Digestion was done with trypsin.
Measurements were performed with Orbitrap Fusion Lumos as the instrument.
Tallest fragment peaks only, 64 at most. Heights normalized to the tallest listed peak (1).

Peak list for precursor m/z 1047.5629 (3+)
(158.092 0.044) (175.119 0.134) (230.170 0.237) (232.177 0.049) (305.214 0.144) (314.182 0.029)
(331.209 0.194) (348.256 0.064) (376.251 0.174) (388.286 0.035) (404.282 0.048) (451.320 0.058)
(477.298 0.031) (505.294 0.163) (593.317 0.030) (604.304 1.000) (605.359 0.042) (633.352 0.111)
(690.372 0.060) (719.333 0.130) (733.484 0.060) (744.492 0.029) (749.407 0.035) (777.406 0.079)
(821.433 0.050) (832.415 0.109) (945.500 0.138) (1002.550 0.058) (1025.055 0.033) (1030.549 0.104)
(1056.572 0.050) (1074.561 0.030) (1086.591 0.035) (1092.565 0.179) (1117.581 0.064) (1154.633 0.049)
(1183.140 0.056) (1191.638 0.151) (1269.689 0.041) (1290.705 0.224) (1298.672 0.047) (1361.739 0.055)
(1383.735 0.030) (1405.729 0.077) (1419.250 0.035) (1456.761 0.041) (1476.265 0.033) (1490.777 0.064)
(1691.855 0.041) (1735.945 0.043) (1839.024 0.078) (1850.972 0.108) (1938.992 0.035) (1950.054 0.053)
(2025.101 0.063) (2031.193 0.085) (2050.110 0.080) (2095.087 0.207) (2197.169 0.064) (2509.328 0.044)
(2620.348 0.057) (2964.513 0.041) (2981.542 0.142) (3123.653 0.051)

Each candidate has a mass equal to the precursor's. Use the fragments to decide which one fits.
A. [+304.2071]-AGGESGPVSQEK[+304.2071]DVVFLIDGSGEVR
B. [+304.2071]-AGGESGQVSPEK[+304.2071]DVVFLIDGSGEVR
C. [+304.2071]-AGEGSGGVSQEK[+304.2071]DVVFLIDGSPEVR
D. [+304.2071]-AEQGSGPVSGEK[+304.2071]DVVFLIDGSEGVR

Option D. In terms of matched b and y ions, the counts are 14 for A, 14 for B, 3 for C and 21 for D.

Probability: 0.99
Labelled peaks: 604.304 y6+, 1290.705 y12+, 331.209 y3+, 1092.565 y10+, 376.251 b1+, 505.294 b2+, 1191.638 y11+, 305.214 cleaved tag, 945.500 y9+, 175.119 y1+, 719.333 y7+, 633.352 b3+, 832.415 y8+, 1850.972 b13+, 1030.549 b8+, 777.406 b5+, 1405.729 y13+, 348.256 a1+, 1117.581 b9+, 690.372 b4+, 1002.550 a8+, 1950.054 b14+, 158.092 y1-NH3+, 1735.945 b12+, 605.359 a3+, 749.407 a5+, 1025.055 b15++, 477.298 a2+, 1074.561 y10-H2O+, 314.182 y3-NH3+